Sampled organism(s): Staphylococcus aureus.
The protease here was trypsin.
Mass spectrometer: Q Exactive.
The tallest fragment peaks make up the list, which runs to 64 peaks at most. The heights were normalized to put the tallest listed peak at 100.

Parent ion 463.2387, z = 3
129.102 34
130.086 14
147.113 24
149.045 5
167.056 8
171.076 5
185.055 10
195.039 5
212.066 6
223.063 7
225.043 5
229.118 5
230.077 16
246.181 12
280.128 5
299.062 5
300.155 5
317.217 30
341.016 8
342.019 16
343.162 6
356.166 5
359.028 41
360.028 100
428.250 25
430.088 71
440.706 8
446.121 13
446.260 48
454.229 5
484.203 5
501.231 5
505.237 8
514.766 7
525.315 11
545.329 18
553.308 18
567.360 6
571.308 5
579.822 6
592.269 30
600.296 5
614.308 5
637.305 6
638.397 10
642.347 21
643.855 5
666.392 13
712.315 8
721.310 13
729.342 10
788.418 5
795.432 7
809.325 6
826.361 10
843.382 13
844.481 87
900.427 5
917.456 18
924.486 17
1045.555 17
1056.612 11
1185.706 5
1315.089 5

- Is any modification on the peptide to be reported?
  No, there is none to report.

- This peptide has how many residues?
  The peptide is 12 residues long.

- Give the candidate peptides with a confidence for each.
  DNLKEENVEAVK (confident, 99%)

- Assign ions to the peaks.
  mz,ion
129.102,y1-18
130.086,y1-17
147.113,y1
212.066,b2-18
230.077,b2
246.181,y2
300.155,int. VEA
317.217,y3
343.162,b3
356.166,b6-18^2
428.250,y4-18
446.260,y4
454.229,b4-17
501.231,int. KEEN
514.766,y9-17^2
545.329,y5
571.308,y10-17^2
579.822,y10^2
600.296,b5
642.347,y6-17
712.315,b6-17
729.342,b6
788.418,y7
826.361,b7-17
843.382,b7
900.427,y8-17
917.456,y8
1045.555,y9

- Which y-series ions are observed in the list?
  y1, y2, y3, y4, y5, y7, y8, y9 and y10.